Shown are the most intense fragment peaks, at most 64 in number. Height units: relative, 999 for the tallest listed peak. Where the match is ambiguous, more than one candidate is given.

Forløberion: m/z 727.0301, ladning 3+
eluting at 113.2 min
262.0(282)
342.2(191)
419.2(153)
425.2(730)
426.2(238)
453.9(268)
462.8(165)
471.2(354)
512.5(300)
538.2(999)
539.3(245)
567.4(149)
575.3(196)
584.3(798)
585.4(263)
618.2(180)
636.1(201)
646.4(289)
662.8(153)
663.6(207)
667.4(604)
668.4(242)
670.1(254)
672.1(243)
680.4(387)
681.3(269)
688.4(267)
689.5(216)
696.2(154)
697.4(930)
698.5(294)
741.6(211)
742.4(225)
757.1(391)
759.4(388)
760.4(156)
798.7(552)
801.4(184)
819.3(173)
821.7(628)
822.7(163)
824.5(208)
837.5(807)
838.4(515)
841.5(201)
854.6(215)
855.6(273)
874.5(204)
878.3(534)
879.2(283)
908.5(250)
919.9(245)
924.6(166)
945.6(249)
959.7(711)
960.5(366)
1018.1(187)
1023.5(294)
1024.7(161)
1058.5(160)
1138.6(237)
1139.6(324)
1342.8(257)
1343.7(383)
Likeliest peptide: NNLEIIGSTVDDALGEIYDK
How sure: confident
Next best: none close
Mods: none; Calculated mass: 2178.0692 Da; Mass error: -0.3 ppm; Matched intensity: 67%; Organism: Mesomycoplasma hyopneumoniae; Residues whose order the peaks leave open: N1-L3, G7-S8, T9-D11, L14-G15, D19-K20
Fragment matches:
262.0(282) = y2
342.2(191) = b3
419.2(153) = y7 2+
425.2(730) = y3
426.2(238) = y3 isotope
453.9(268) = none
462.8(165) = none
471.2(354) = b4
512.5(300) = b10-H2O 2+ or y9 2+
538.2(999) = y4
539.3(245) = y4 isotope
567.4(149) = b5-NH3
575.3(196) = none
584.3(798) = b5
585.4(263) = b5 isotope
618.2(180) = none
636.1(201) = none
646.4(289) = none
662.8(153) = none
663.6(207) = none
667.4(604) = y5
668.4(242) = y5 isotope
670.1(254) = y12 2+
672.1(243) = b13 2+
680.4(387) = b6-NH3
681.3(269) = none
688.4(267) = none
689.5(216) = none
696.2(154) = none
697.4(930) = b6
698.5(294) = b6 isotope
741.6(211) = none
742.4(225) = none
757.1(391) = b15 2+
759.4(388) = none
760.4(156) = none
798.7(552) = y15 2+
801.4(184) = none
819.3(173) = none
821.7(628) = b16 2+
822.7(163) = none
824.5(208) = b8-NH3
837.5(807) = y7
838.4(515) = y7 isotope
841.5(201) = b8
854.6(215) = none
855.6(273) = none
874.5(204) = none
878.3(534) = b17 2+
879.2(283) = none
908.5(250) = y8
919.9(245) = y17 2+
924.6(166) = b9-H2O
945.6(249) = none
959.7(711) = b18 2+
960.5(366) = none
1018.1(187) = none
1023.5(294) = y9
1024.7(161) = y9 isotope
1058.5(160) = none
1138.6(237) = y10 or b11-H2O
1139.6(324) = none
1342.8(257) = b13
1343.7(383) = none

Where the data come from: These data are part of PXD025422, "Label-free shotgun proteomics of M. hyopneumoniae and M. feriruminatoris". The study covers Mesomycoplasma hyopneumoniae 232 and Mycoplasma feriruminatoris. The sample: strain: 232; material: cells; medium: Hayflick medium without glucose with 0.5% sodium pyruvate; time: 48 h growth. Enzyme: trypsin. Fragment spectra were generated by CID and measured on LTQ Orbitrap Velos. Low-resolution MS/MS; allow 0.5 m/z on fragment masses.